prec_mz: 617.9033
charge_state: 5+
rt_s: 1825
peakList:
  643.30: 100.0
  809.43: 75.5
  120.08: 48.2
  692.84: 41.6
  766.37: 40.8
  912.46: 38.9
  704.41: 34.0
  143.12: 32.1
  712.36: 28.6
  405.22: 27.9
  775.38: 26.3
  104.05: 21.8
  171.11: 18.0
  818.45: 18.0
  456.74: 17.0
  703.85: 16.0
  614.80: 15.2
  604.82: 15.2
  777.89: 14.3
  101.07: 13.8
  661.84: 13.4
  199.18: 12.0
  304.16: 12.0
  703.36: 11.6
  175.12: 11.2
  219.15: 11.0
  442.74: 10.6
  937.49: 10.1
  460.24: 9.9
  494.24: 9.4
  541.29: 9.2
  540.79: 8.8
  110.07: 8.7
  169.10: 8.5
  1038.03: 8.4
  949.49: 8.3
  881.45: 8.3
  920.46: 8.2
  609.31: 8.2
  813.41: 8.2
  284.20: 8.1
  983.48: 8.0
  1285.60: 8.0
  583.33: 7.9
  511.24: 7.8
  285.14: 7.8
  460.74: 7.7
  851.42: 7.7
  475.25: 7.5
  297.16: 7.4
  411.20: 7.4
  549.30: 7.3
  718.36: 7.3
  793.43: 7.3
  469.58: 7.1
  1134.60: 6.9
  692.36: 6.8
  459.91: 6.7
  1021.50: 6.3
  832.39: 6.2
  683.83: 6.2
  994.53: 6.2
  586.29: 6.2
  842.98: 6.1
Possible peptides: {"FHDKWVVPAQNTMFVGGSTAHGVWEER": "99%"}
Elemental formula: C140H201N39O39S | Theoretical neutral mass: 3084.4665 Da | Precursor error: +4.4 ppm | Explained intensity: 61% | Order taken from the database: F1-H2, D3-V6, P8-A9, S18-T19, A20-H21, V23-E25
Assigned peaks: 175.12 y1, 304.16 y2, 718.36 y5, 775.38 y6, 983.48 y8, 586.29 y10++, 614.80 y11++, 1285.60 y12, 643.30 y12++, 692.84 y13++, 766.37 y14++, 285.14 b2, 813.41 b6, 912.46 b7, 456.74 b7++, 540.79 b9++, 604.82 b10++, 661.84 b11++, 712.36 b12++, 475.25 b12+++, 777.89 b13++, 851.42 b14++, 683.83 y13-H2O++, 511.24 b4-NH3, 703.36 b12-H2O++, 703.85 b12-NH3++, 920.46 b16-H2O++, 169.10 int PA, 297.16 int PAQ, 411.20 int PAQN, 101.07 imm Q, 104.05 imm M, 110.07 imm H, 120.08 imm F, 541.29 b9++ iso1
Probably co-isolated: AVIITDSDHVILSAVQPETVAHR (4+, m/z 618.59): 171.11 b2, 284.20 b3, 583.33 y5, 809.43 y7, 937.49 y8

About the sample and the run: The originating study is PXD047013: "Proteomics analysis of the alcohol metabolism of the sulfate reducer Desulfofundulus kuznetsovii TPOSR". The sample was taken from Desulfofundulus sp. TPOSR. Sample conditions: strain: TPOSR (DSM 110707); genome: GCF_011393055.1; material: cells; treatment: lactate (20 mM) as electron donor; time: mid-exponential phase. The proteins were cleaved with trypsin. The fragmentation method was HCD, and the measurements were made on Orbitrap Exploris 480.